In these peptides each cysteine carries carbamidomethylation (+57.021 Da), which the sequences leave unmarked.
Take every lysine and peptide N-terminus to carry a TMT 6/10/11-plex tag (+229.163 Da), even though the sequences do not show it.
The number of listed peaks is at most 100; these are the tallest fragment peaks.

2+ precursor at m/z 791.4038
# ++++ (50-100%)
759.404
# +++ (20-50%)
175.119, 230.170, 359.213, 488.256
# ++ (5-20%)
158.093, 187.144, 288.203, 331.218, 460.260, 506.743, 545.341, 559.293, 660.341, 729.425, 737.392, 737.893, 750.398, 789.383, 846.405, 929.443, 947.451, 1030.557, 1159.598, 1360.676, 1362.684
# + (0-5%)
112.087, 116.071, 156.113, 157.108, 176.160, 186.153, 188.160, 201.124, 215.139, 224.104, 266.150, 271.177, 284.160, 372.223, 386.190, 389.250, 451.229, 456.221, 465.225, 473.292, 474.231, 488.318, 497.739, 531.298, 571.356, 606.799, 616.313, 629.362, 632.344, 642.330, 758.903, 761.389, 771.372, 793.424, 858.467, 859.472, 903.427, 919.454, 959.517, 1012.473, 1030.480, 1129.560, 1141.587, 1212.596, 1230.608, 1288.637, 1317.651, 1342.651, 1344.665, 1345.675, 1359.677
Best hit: EEATEGTM(+15.99)VTLR (99%)
Molecular formula: C62[13C]4H113N16[15N]O25S
Precursor error: +0.7 ppm
Intensity explained: 68%
Bonds covered: 11 of 11
Taxon: Mus musculus
Precursor neutral mass: 1580.793 Da
Residues the ladder does not order: none
Annotation: 175.119 [y1 +R]; 288.203 [y2 +L]; 389.250 [y3 +T]; 488.318 [y4 +V]; 793.424 [y7 +GTM(+15.99)]; 359.213 [b1 +E]; 488.256 [b2 +E]; 559.293 [b3 +A]; 660.341 [b4 +T]; 789.383 [b5 +E]; 846.405 [b6 +G]; 947.451 [b7 +T]; 157.108 [y1-H2O]; 158.093 [y1-NH3]; 271.177 [y2-NH3]; 372.223 [y3-NH3]; 571.356 [y5-CH4SO]; 729.425 [y7-CH4SO]; 858.467 [y8-CH4SO]; 959.517 [y9-CH4SO]; 1030.557 [y10-CH4SO]; 1159.598 [y11-CH4SO]; 642.330 [b4-H2O]; 771.372 [b5-H2O]; 929.443 [b7-H2O]; 1129.560 [b9-CH4SO]; 1230.608 [b10-CH4SO]; 331.218 [a1]; 460.260 [a2]; 531.298 [a3]; 632.344 [a4]; 761.389 [a5]; 919.454 [a7]; 759.404 [parent-CH4SO²⁺]; 112.087 [immonium R-NH3]; 230.170 [whole tag]

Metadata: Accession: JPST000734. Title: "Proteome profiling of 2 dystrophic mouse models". Species: Mus musculus. Peptides were produced with trypsin as the protease. The instrument was Q Exactive, and the fragmentation method was HCD.